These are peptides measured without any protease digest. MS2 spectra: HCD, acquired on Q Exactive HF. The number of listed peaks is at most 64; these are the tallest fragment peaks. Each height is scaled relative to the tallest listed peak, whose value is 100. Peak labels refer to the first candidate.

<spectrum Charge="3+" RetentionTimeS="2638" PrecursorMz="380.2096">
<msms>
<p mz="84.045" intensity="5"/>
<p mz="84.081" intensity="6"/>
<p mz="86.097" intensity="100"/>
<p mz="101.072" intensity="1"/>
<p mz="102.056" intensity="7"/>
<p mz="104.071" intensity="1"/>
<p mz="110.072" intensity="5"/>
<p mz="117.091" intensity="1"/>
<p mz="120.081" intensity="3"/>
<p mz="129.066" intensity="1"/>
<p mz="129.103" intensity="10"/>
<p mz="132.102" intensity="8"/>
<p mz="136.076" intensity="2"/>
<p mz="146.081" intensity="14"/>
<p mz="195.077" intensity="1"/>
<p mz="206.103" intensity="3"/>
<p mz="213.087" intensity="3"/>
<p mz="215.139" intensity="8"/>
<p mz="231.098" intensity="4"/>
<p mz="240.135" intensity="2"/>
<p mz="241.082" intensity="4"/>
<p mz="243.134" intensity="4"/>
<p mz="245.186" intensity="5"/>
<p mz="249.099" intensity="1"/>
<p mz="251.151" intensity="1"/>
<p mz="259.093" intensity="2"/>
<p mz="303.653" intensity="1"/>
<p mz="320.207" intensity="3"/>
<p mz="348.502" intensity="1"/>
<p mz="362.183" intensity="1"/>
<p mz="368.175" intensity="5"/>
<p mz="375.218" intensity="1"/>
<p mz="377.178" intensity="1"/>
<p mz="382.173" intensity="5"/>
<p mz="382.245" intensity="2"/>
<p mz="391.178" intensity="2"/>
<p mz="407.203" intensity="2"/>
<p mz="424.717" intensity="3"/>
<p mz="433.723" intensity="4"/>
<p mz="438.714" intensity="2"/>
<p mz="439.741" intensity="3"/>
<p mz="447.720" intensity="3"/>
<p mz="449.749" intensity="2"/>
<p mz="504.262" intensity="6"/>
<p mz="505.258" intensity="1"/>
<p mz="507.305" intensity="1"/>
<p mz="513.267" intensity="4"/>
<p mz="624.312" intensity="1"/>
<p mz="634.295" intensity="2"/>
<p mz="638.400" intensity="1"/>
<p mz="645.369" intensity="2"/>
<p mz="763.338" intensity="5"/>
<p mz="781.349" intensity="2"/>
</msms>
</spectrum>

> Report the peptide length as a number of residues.
The peptide is 9 residues long.

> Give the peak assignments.
- 84.045: immonium E-H2O
- 84.081: immonium K-NH3
- 86.097: immonium L/I
- 101.072: immonium Q
- 102.056: immonium E
- 110.072: immonium H
- 132.102: y1
- 215.139: a2
- 231.098: int EE-CO
- 241.082: int EE-H2O
- 243.134: b2
- 245.186: y2
- 251.151: int HL
- 259.093: int EE
- 375.218: y6-H2O++
- 382.245: y3
- 438.714: b7-H2O++
- 439.741: y7-H2O++
- 447.720: b7++
- 504.262: b8++
- 507.305: int KQHL
- 513.267: y8++
- 638.400: y5

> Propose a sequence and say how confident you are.
* LEEEKQHLL 0.99

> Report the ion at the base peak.
m/z 86.097 = immonium L/I; the immonium ion of leucine or isoleucine.

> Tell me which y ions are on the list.
y1, y2, y3, y5 and y8.